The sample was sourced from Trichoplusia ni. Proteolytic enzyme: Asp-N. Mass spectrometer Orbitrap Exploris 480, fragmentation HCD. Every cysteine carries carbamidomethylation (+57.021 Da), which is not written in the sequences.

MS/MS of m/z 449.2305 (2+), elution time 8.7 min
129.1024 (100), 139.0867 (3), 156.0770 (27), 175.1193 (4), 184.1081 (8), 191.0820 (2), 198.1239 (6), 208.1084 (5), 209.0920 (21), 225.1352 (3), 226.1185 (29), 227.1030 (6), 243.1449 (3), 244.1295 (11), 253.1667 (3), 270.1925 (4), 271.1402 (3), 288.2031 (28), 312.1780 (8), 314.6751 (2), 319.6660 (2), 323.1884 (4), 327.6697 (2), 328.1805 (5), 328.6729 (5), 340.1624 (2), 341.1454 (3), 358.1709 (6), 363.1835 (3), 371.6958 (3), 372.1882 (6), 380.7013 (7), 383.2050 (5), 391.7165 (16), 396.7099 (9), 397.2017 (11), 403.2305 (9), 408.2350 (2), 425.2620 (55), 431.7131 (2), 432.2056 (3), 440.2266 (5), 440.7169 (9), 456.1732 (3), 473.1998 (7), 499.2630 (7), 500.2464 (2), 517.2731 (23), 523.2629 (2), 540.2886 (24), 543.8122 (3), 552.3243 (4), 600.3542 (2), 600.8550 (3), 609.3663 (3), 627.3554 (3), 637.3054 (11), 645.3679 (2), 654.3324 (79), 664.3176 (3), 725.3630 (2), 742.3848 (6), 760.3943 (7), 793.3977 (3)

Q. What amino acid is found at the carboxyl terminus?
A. Residue: histidine (H).

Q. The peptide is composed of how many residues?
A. Peptide length = 7 residues.

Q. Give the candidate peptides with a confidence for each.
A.
1. DKNDIRH, near certain

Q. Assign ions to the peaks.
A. 156.0770 y1 | 312.1780 y2 | 425.2620 y3 | 540.2886 y4 | 654.3324 y5 | 327.6697 y5(2+) | 391.7165 y6(2+) | 244.1295 b2 | 358.1709 b3 | 473.1998 b4 | 742.3848 b6 | 371.6958 b6(2+) | 408.2350 y3-17 | 523.2629 y4-17 | 637.3054 y5-17 | 383.2050 y6-17(2+) | 226.1185 b2-18 | 227.1030 b2-17 | 340.1624 b3-18 | 341.1454 b3-17 | 456.1732 b4-17 | 725.3630 b6-17 | 363.1835 b6-17(2+) | 440.2266 p-18(2+) | 440.7169 p-17(2+) | 243.1449 KN internal | 270.1925 IR internal | 499.2630 NDIR internal

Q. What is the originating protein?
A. Uncharacterized protein LOC113496134 (LOC113496134, A0A7E5VRY9), residues 911 to 917.